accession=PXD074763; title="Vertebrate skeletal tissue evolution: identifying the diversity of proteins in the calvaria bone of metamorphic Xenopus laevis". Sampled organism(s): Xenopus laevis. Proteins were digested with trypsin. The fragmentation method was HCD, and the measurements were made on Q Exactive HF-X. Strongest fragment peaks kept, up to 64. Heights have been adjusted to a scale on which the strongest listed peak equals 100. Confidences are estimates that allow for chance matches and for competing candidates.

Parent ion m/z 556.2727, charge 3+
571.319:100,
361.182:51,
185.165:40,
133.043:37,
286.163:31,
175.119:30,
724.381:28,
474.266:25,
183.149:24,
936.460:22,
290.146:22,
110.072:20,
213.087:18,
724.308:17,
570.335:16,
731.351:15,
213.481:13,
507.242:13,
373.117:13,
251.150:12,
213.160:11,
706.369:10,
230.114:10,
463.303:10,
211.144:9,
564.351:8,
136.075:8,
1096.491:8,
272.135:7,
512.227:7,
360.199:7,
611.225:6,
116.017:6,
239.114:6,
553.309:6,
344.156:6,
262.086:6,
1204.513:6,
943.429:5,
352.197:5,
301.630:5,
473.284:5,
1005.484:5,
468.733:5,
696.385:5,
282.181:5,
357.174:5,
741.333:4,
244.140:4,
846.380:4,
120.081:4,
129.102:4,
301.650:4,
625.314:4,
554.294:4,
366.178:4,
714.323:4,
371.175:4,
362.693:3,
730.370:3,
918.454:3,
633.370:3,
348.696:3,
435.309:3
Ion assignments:
* 175.119 = y1 +R
* 290.146 = y2 +N[+0.9840]
* 361.182 = y3 +A
* 474.266 = y4 +I
* 571.319 = y5 +P
* 286.163 = y5++
* 731.351 = y6 +C[+57.0215]
* 366.178 = y6++
* 846.380 = y7 +D
* 943.429 = y8 +P
* 1204.513 = y10 +TC[+57.0215]
* 213.160 = b2 +VI
* 463.303 = b4 +LH
* 564.351 = b5 +T
* 724.381 = b6 +C[+57.0215]
* 362.693 = b6++
* 936.460 = b8 +PD
* 468.733 = b8++
* 1096.491 = b9 +C[+57.0215]
* 272.135 = y2-H2O
* 344.156 = y3-NH3
* 554.294 = y5-NH3
* 714.323 = y6-NH3
* 706.369 = b6-H2O
* 918.454 = b8-H2O
* 185.165 = a2
* 435.309 = a4
* 696.385 = a6
* 183.149 = internal PI-CO
* 211.144 = internal PI
* 213.087 = internal PD
* 239.114 = internal HT
* 251.150 = internal LH
* 262.086 = internal TC[+57.0215]
* 282.181 = internal PIA
* 352.197 = internal LHT
* 371.175 = internal C[+57.0215]PI
* 373.117 = internal C[+57.0215]PD
* 512.227 = internal LHTC[+57.0215]
* 110.072 = imm H
* 133.043 = imm C(cam)
Peptide call: VILHTC[+57.0215]PDC[+57.0215]PIAN[+0.9840]R (near certain)
Modifications: carbamidomethylation on C6, carbamidomethylation on C9 and deamidation on N13
Error: -0.3 ppm
Bond coverage: 11 of 13
Observed mass: 1665.796 Da
Order taken from the database: V1-I2, L3-H4